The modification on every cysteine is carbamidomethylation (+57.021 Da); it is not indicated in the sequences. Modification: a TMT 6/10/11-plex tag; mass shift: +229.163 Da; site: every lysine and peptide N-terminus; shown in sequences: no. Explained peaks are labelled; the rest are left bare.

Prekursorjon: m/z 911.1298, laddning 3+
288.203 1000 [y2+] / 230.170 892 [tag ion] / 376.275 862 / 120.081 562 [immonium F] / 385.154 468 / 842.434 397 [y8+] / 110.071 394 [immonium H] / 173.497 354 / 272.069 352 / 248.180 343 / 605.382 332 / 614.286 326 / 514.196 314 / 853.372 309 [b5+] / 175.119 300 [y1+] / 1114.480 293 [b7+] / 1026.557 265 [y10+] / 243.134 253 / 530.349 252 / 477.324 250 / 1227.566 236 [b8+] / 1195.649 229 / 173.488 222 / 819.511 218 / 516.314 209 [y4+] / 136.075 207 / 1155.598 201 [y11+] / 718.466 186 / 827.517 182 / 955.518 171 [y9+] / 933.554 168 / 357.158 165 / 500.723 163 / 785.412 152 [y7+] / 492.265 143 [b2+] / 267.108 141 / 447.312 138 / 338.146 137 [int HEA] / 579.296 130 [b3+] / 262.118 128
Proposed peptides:
  FDSCNFNLIVHEAIGPGDLDLR (0.99)
PTMs: only the fixed ones
Calculated mass: 2730.3638 Da
Precursor error: +1.4 ppm
Explained intensity: 48%
Cleavages seen: 13 of 21
Neutral mass: 2730.368 Da
Residues whose order the peaks leave open: F1-D2, C4-N5, F6-N7, I9-H11, P16-D18, L19-D20

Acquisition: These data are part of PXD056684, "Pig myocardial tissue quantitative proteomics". Biological source: Sus scrofa domesticus. enzyme=trypsin. Instrument and fragmentation method: Orbitrap Fusion, HCD.